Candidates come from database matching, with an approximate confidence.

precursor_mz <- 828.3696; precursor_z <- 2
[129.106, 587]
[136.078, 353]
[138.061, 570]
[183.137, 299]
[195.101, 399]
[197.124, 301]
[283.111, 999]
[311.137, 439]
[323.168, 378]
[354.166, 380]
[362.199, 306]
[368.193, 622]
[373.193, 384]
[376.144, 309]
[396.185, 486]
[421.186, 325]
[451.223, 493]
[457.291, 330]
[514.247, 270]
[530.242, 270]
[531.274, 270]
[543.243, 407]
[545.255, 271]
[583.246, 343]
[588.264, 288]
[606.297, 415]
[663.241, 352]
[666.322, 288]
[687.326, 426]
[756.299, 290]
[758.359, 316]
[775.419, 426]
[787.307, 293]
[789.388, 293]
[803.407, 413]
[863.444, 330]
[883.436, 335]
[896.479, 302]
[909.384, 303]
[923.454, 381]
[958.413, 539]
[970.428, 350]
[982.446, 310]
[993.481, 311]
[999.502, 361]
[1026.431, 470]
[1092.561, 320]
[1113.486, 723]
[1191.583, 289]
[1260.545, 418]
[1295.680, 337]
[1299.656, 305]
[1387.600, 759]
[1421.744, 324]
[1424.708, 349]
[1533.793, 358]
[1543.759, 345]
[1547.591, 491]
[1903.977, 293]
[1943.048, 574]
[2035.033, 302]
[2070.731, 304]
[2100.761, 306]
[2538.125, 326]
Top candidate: [Gln->pyro-Glu]-QGNIFSCSVMHEALH - secure, 99%
Modified residues: cyclisation to pyroglutamate on the N-terminus | Monoisotopic mass: 1654.7232 Da | Error: +0.9 ppm | Intensity explained: 21% | Backbone bonds with an ion: 7 of 14 | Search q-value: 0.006 | Species: Homo sapiens | Precursor neutral mass: 1654.725 Da | Order taken from the database: Q1-N3, S8-M10, H11-A13, L14-H15
Annotation: a4 (368.19) | b4 (396.19) | y4-18 (451.22) | y5 (606.30) | y12^2 (687.33) | y8 (923.45) | y9 (1026.43) | y10 (1113.49) | y11 (1260.55) | b13 (1387.60)

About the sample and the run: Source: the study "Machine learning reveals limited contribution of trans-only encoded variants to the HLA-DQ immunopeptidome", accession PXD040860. The sample analysed here came from Homo sapiens. The sample: run type: fraction series; strain: IHW09052; material: HLA-homozygous B lymphoblastoid cells; medium: RPMI with 15% fetal bovine serum and sodium pyruvate; extract: HLA-DQ-bound peptides (SPVL3 antibody affinity eluate); fraction: RP-HPLC fraction 24. Digestion enzyme: none used. Measurements were performed with TripleTOF 5600 as the instrument.